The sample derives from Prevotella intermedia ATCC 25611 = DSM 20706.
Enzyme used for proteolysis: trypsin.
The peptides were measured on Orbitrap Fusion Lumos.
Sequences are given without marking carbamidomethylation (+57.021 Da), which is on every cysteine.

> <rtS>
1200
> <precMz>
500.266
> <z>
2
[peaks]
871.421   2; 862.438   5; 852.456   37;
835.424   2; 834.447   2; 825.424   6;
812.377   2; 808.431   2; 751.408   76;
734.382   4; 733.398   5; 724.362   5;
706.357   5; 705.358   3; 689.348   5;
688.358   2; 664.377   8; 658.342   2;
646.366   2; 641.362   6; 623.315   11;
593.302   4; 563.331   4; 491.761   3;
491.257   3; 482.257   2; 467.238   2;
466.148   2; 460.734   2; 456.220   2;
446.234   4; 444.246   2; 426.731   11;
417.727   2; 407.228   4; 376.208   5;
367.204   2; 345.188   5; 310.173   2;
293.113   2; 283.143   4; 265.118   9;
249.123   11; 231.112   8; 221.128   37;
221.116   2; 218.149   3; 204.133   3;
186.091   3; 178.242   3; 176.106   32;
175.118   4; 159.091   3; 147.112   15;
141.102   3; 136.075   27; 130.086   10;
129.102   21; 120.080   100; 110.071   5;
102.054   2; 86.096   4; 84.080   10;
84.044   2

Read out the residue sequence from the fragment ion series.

Taking the precursor at m/z 500.266 with its charge of 2+, we get a neutral mass of 998.517 Da.

Reading the y ions from the C-terminus, with water plus a proton (19.018) as the start:
y1 147.112: +128.094 = K
y2 310.173: +163.061 = Y
y3 407.228: +97.055 = P
y4 563.331: +156.103 = R
y5 664.377: +101.046 = T
y6 751.408: +87.031 = S
y7 852.456: +101.048 = T
Interval from the last y ion to the full peptide (MH+): 147.07 = F

Stepping through the b ions from the N-terminus, beginning from a proton (1.007):
b2 249.123: +248.116 = maybe F + T; order not shown
b ion 593.302: +344.179 = a gap of unknown composition
Gap from the last b ion to MH+ - H2O: 388.21 = a gap of unknown composition

matched_peptide = FTSTRPYK; calculated_mass = 998.519 Da.

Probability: 99%
Ions assigned:
| m/z | ion |
|---|---|
| 120.08 | imm(F) |
| 751.41 | y6 |
| 221.13 | a2 |
| 852.46 | y7 |
| 136.08 | imm(Y) |
| 129.10 | y1-H2O |
| 147.11 | y1 |
| 249.12 | b2 |
| 426.73 | y7++ |
| 84.08 | imm(K-NH3) |
| 130.09 | y1-NH3 |
| 664.38 | y5 |
| 231.11 | b2-H2O |
| 733.40 | y6-H2O |
| 345.19 | internal STR |
| 376.21 | y6++ |
| 407.23 | y3 |
| 734.38 | y6-NH3 |
| 446.23 | internal TSTR |
| 593.30 | b5 |
| 563.33 | y4 |
| 491.76 | precursor-H2O++ isotope |
| 491.26 | precursor-H2O++ |
| 834.45 | y7-H2O |
| 646.37 | y5-H2O |
| 367.20 | y6-H2O++ |
| 310.17 | y2 |
| 417.73 | y7-H2O++ |